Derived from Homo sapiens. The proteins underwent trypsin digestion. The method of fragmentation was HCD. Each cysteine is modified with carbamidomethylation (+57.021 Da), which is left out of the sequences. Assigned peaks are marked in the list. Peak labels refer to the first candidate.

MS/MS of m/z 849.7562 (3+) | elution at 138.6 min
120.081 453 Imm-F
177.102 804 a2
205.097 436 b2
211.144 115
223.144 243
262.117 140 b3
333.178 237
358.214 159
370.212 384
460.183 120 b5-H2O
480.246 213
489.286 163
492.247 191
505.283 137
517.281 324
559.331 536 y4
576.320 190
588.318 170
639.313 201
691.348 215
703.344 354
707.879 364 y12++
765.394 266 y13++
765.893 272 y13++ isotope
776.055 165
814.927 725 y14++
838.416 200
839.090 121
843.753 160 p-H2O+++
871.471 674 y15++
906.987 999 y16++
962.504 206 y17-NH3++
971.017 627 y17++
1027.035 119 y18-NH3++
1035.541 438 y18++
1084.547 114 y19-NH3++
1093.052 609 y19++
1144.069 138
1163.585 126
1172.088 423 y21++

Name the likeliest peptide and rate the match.
#1 GFGTDEQAIVDVVANRSNDQRQK, probability 0.99

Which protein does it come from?
Annexin A7 (ANXA7, P20073), residues 200 to 222.